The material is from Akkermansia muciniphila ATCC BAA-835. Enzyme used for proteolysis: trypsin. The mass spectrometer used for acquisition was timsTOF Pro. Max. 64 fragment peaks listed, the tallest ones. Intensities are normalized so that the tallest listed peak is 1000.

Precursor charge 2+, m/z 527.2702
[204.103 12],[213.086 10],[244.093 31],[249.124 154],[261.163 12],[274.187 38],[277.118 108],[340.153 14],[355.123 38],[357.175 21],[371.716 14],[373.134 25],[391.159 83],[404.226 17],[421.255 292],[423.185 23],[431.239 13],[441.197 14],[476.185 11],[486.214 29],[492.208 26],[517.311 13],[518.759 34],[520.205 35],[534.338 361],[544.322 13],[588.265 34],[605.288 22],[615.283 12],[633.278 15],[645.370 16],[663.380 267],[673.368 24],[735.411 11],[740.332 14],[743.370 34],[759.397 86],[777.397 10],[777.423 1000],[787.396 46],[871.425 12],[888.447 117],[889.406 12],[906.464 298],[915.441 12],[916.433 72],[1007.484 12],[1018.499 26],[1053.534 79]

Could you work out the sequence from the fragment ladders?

The precursor, m/z 527.2702 with charge state 2+, has neutral mass 1052.526 Da.

The y ions, taken from the C-terminus, build up from water plus a proton (19.018):
y2 274.187: +255.169 = a gap that may be R + V (this step gives no order)
y3 421.255: +147.068 = F
y4 534.338: +113.083 = L/I
y5 663.380: +129.042 = E
y6 777.423: +114.043 = N
y7 906.464: +129.041 = E
End of the y ladder to MH+: 147.07 = F

b ladder, starting at 1.007 for a proton, read from the N-terminus:
b2 277.118: +276.111 = a gap that may be E + F (this step gives no order)
b3 391.159: +114.041 = N
b4 520.205: +129.046 = E

Combined: FENELF[gap 255.169]. These steps give only the mass of each gap. I and L are not distinguished.

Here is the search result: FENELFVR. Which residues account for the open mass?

- VR: calculated 255.170, observed 255.169
The peptide's calculated mass is 1052.529 Da.

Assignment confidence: secure
What each peak is:
y6	777.42
y4	534.34
y7	906.46
y3	421.26
y5	663.38
a2	249.12
y7-H2O	888.45
b2	277.12
b3	391.16
precursor	1053.53
y2	274.19
ENE-H2O internal	355.12
b4	520.21
precursor-NH3^2+	518.76
EN internal	244.09
ENEL internal	486.21
a4	492.21
ENE internal	373.13
NEL internal	357.18
y3-NH3	404.23
y5-H2O	645.37
y4-NH3	517.31